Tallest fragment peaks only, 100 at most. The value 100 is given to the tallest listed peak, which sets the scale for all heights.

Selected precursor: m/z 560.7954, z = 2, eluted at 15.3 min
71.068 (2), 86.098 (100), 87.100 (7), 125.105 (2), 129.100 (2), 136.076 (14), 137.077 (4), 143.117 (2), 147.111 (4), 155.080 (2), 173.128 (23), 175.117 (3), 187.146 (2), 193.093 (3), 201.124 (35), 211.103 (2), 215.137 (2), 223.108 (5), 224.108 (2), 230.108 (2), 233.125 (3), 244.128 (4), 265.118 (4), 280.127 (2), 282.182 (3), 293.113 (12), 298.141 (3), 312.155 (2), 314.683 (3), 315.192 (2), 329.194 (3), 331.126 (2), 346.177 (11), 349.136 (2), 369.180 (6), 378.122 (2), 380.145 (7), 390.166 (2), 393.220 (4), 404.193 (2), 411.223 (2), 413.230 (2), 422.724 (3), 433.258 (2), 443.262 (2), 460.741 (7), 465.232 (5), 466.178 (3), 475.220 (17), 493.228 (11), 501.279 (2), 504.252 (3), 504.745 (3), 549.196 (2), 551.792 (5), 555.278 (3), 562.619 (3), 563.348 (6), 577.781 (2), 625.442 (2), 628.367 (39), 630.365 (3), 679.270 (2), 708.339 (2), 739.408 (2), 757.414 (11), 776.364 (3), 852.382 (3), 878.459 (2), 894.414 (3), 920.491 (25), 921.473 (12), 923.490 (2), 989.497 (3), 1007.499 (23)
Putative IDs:
  ISYEPAEAIK, 98%
Theoretical neutral mass: 1119.5812 Da
Explained intensity: 70%
Bonds covered: 5 of 9
Measured neutral mass: 1119.576 Da
Stretches of unproven order: P5-I9
Fragment annotation: 86.098 (immonium L/I) | 87.100 (immonium L/I 13C) | 129.100 (y1-H2O) | 136.076 (immonium Y) | 137.077 (immonium Y 13C) | 147.111 (y1) | 173.128 (a2) | 201.124 (b2) | 265.118 (int(YE-CO)) | 280.127 (int(EPA-H2O)) | 293.113 (int(YE)) | 298.141 (int(EPA)) | 314.683 (y6++) | 346.177 (b3-H2O) | 380.145 (int(SYE)) | 390.166 (int(YEP)) | 460.741 (y8++) | 465.232 (a4) | 475.220 (b4-H2O) | 493.228 (b4) | 504.252 (y9++) | 551.792 (precursor-H2O++) | 628.367 (y6) | 739.408 (y7-H2O) | 757.414 (y7) | 989.497 (y9-H2O) | 1007.499 (y9)

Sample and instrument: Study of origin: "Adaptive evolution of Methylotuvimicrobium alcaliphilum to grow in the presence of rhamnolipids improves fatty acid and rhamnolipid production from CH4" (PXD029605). The sample derives from Methylotuvimicrobium alcaliphilum 20Z. Conditions of this sample: material: cells; medium: Pi medium with methane. The digesting enzyme was trypsin. Instrument | 6550 iFunnel Q-TOF LC/MS.